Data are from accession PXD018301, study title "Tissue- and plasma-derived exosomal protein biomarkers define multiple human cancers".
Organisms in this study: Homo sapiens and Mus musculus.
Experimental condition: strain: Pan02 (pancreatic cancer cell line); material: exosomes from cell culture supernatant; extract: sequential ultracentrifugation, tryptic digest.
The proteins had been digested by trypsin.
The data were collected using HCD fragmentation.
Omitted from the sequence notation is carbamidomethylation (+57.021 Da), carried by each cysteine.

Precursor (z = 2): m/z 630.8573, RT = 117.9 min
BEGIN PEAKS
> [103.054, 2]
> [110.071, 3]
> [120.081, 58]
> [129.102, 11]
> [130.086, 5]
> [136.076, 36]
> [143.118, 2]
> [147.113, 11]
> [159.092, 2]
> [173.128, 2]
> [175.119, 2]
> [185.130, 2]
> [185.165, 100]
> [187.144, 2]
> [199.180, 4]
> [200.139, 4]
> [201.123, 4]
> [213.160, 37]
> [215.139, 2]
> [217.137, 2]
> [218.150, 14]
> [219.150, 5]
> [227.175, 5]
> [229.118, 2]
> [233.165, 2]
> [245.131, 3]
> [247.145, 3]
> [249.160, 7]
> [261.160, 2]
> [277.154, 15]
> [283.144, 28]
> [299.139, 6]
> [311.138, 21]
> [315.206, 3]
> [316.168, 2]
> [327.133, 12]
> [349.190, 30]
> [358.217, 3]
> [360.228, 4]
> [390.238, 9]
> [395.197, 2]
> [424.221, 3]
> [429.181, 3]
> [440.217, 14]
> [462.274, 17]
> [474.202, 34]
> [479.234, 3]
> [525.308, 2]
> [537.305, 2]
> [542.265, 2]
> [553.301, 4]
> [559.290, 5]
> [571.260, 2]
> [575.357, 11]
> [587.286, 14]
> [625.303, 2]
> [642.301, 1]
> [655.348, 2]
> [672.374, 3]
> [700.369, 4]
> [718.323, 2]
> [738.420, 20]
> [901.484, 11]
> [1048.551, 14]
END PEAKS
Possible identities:
1) LVFYYLIMAK - very strong
Modified residues: none | Elemental formula: C64H97N11O13S | Calculated monoisotopic mass: 1259.6988 Da | Error: +1.0 ppm | Share of listed intensity explained: 90% | Backbone bonds with an ion: 8 of 9 | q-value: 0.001 | Source protein: Alpha-2-macroglobulin (A2M, Q7SIH1) | Protein's organism: Bos taurus | Cleavage: one end was not made by the enzyme | Order not fixed by the main ion series: L1-V2
Ions assigned:
BEGIN PEAKS
> [103.054, 2] none
> [110.071, 3] none
> [120.081, 58] Imm-F
> [129.102, 11] y1-H2O
> [130.086, 5] y1-NH3
> [136.076, 36] Imm-Y
> [143.118, 2] none
> [147.113, 11] y1
> [159.092, 2] none
> [173.128, 2] none
> [175.119, 2] none
> [185.130, 2] none
> [185.165, 100] a2
> [187.144, 2] none
> [199.180, 4] internal-LI-CO
> [200.139, 4] y2-H2O
> [201.123, 4] y2-NH3
> [213.160, 37] b2
> [215.139, 2] none
> [217.137, 2] internal-IM-CO
> [218.150, 14] y2
> [219.150, 5] internal-VF-CO
> [227.175, 5] internal-LI
> [229.118, 2] none
> [233.165, 2] none
> [245.131, 3] internal-IM
> [247.145, 3] internal-VF
> [249.160, 7] internal-YL-CO
> [261.160, 2] none
> [277.154, 15] internal-YL
> [283.144, 28] internal-FY-CO
> [299.139, 6] internal-YY-CO
> [311.138, 21] internal-FY
> [315.206, 3] none
> [316.168, 2] internal-IMA
> [327.133, 12] internal-YY
> [349.190, 30] y3
> [358.217, 3] internal-LIM
> [360.228, 4] b3
> [390.238, 9] internal-YLI
> [395.197, 2] none
> [424.221, 3] none
> [429.181, 3] none
> [440.217, 14] internal-YYL
> [462.274, 17] y4
> [474.202, 34] internal-FYY
> [479.234, 3] none
> [525.308, 2] none
> [537.305, 2] none
> [542.265, 2] none
> [553.301, 4] internal-YYLI
> [559.290, 5] none
> [571.260, 2] none
> [575.357, 11] y5
> [587.286, 14] internal-FYYL
> [625.303, 2] none
> [642.301, 1] none
> [655.348, 2] none
> [672.374, 3] none
> [700.369, 4] none
> [718.323, 2] none
> [738.420, 20] y6
> [901.484, 11] y7
> [1048.551, 14] y8
END PEAKS